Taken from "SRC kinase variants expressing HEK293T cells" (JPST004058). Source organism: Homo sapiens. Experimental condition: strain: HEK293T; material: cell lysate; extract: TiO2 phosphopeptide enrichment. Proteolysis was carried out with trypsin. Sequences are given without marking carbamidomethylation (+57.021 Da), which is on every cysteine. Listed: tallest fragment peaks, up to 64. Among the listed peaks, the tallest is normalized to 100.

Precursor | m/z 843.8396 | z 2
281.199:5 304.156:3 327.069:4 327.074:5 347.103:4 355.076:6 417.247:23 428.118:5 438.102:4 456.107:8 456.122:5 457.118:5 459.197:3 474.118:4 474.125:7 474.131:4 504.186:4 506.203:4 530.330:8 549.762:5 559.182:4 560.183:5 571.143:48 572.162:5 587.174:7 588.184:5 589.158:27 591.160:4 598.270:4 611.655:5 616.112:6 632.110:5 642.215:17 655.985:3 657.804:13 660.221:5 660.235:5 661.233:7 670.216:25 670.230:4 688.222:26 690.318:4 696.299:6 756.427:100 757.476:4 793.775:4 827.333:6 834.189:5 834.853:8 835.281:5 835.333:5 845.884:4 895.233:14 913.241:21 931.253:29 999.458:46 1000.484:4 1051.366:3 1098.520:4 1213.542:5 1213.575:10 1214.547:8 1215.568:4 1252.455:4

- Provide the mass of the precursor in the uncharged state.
  From (m/z − 1.00728) × 2 we get 1685.665 Da.

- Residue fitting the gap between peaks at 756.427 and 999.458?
  The spacing comes out at 243.031. That corresponds to tyrosine (Y) with phosphorylation, residue mass 243.030.

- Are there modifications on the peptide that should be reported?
  Yes. Modification(s): phosphorylation on Y2 and phosphorylation on Y6.

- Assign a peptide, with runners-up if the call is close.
  EY[Phospho]TDVY[Phospho]PEIIER, firm

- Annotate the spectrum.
  304.156 [y_2] | 417.247 [y_3] | 456.122 [b_3-H2O] | 474.125 [b_3] | 530.330 [y_4] | 549.762 [y_8++] | 559.182 [internal Y[Phospho]TDV] | 571.143 [b_4-H2O] | 589.158 [b_4] | 598.270 [y_9-H2O++] | 657.804 [y_10++] | 670.216 [b_5-H2O] | 688.222 [b_5] | 756.427 [y_6] | 835.333 [p-NH3++] | 913.241 [b_6-H2O] | 931.253 [b_6] | 999.458 [y_7] | 1098.520 [y_8] | 1213.542 [y_9]